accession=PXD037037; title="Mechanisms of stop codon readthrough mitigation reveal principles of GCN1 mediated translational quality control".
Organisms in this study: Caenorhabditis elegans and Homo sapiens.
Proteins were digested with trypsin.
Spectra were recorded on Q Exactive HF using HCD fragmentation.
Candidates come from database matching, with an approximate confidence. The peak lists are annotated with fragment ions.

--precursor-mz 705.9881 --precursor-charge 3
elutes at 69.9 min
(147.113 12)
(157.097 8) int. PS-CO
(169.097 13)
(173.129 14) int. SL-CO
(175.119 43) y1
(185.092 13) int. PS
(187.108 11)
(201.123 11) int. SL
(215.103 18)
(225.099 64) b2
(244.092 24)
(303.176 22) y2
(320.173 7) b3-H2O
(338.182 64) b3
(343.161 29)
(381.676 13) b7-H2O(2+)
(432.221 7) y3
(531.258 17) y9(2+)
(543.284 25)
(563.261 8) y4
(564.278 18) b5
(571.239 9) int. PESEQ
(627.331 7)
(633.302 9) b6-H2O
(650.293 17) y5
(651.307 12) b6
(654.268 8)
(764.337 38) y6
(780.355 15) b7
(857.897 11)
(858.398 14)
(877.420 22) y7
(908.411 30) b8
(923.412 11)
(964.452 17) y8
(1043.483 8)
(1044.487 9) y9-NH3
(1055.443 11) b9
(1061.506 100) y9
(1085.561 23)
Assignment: SHLPESEQM(ox)PSLNSMEQR
Certainty: 0.99
Runners-up: none
Elemental formula: C85H138N26O33S2
Calculated mass: 2114.9361 Da
Mass error: +3.0 ppm
Explained intensity: 74%
Bond coverage: 15 of 17